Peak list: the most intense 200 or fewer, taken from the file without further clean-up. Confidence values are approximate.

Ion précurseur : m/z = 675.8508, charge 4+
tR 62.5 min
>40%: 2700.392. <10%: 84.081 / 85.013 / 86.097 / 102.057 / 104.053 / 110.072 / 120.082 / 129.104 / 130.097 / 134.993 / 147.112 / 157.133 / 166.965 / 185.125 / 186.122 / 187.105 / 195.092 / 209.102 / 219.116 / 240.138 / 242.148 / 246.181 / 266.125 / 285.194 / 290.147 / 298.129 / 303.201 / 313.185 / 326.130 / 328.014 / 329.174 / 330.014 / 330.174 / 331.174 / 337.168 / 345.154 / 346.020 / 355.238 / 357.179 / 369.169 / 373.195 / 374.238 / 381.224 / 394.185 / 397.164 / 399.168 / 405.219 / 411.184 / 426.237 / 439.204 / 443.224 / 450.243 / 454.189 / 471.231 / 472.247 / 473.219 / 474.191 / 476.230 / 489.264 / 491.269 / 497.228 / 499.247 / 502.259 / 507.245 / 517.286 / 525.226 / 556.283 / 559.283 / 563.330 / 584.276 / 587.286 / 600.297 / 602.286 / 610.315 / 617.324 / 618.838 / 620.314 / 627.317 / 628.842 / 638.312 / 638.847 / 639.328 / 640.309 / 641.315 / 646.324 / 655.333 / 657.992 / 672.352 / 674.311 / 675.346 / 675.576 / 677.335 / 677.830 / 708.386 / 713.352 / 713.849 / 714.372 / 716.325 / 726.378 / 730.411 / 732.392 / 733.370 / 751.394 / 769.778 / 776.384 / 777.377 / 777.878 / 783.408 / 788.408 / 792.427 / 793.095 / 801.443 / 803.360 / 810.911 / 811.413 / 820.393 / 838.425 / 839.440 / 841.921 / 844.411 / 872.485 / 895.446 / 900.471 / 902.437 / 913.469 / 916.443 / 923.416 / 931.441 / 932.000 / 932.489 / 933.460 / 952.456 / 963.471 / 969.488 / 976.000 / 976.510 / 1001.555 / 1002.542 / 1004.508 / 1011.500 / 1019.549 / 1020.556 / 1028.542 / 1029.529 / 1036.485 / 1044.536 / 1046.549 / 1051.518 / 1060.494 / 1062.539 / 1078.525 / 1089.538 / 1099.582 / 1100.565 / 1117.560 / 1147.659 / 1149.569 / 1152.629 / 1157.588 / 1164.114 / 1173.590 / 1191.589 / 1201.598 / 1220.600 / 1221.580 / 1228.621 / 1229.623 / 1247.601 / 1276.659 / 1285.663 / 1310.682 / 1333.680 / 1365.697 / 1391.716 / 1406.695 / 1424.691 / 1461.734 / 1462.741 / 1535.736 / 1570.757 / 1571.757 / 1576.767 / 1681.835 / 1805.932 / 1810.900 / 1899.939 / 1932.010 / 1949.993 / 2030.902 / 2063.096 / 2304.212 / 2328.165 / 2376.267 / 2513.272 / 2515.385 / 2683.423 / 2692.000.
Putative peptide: MGHAGAIISGGKGTADEKFAALQDAGVK
Certainty: high
Also possible: n/a
Mods: none
Elemental formula: C116H190N34O38S
Monoisotopic mass: 2699.3701 Da
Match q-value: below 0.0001
Protein match: Succinate--CoA ligase [ADP-forming] subunit alpha (sucD, A0A3S4PY88)
Taxon: Pseudomonas fluorescens
Observed mass: 2699.374 Da
Order not shown by the fragments: M1-H3, G13-A15
Peak labels: 2700.392 precursor, 872.485 y9, 638.312 b7, 1019.549 y10, 801.443 y8, 129.104 y1-H2O, 730.411 y7, 525.226 b6, 617.324 y6, 1424.691 b16, 751.394 b8, 374.238 y4, 1949.993 y20, 326.130 b3, 777.377 b17 2+, 86.097 imm(L/I), 638.847 y12 2+, 397.164 b4, 110.072 imm(H), 810.911 y16 2+, 1681.835 b18, 610.315 b19 3+, 454.189 b5, 84.081 imm(K-NH3), 489.264 y5, 369.169 a4, 1020.556 y10 iso1, 776.384 b24 3+, 952.456 b11, 120.082 imm(F), 600.297 y6-NH3, 811.413 y16 2+ iso1, 1805.932 y18, 777.878 b17 2+ iso1, 303.201 y3, 932.000 y19 2+, 2304.212 y24, 313.185 internal ALQ, 792.427 y25 3+, 895.446 b10, 497.228 a6, 838.425 b9, 733.370 b8-H2O, 655.333 b15 2+, 2063.096 y21, 426.237 y12 3+, 1810.900 b19-H2O, 147.112 y1, 646.324 b15-H2O 2+, 1535.736 b17-H2O, 1899.939 b20, 472.247 y5-NH3, 104.053 imm(M), 1220.600 b14-H2O, 1002.542 y10-NH3, 357.179 internal LQD, 1932.010 y20-H2O, 1406.695 b16-H2O, 266.125 internal GHA, 298.129 a3, 1391.716 y13, 1276.659 y27-NH3 2+, 1147.659 y11, 246.181 y2, 285.194 y3-H2O, 1062.539 b12-H2O, 1001.555 y10-H2O, 1152.629 y24 2+

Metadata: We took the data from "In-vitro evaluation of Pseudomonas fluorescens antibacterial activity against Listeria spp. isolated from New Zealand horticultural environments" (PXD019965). Species sampled: Pseudomonas fluorescens. Experimental condition: material: cells; medium: BHI broth; time: 24 h growth; extract: whole-cell lysate, tryptic digest. Proteins were proteolysed with trypsin. Analysis was carried out on TripleTOF 6600.